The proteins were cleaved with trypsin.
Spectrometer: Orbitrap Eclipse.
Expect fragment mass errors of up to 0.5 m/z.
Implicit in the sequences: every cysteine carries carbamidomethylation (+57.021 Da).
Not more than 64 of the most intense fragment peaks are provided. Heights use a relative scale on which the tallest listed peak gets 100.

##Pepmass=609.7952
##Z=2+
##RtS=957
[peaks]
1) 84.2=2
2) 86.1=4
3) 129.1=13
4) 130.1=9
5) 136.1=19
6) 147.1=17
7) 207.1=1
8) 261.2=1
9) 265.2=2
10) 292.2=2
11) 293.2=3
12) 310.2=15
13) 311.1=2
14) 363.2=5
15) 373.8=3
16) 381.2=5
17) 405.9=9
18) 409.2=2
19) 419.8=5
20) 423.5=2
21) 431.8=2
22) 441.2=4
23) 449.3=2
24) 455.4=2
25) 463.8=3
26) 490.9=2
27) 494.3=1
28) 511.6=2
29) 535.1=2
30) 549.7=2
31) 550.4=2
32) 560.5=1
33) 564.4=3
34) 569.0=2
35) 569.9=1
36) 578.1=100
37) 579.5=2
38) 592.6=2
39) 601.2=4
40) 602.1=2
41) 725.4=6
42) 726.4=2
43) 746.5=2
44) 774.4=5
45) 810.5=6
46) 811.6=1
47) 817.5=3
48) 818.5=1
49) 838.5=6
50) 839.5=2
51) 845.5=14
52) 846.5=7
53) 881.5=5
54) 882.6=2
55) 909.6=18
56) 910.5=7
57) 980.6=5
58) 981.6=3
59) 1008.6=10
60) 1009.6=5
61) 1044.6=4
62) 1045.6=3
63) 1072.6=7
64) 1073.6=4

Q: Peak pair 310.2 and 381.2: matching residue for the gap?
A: A residue mass of 71.0, that of alanine (A), matches the observed gap of 71.0.

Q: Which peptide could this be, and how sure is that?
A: YEREM(+15.99)IAYK
Posterior probability: 0.99

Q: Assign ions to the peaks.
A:
mz,ion
578.1,b4
909.6,b7
147.1,y1
310.2,y2
129.1,y1-H2O
910.5,b7 M+1
1072.6,b8
838.5,b6
725.4,b5
810.5,a6
381.2,y3
881.5,a7
86.1,imm L/I
1073.6,b8 M+1
1044.6,a8
463.8,y7^2
839.5,b6 M+1
292.2,y2-H2O
726.4,b5 M+1

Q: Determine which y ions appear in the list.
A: y1, y2, y3 and y7.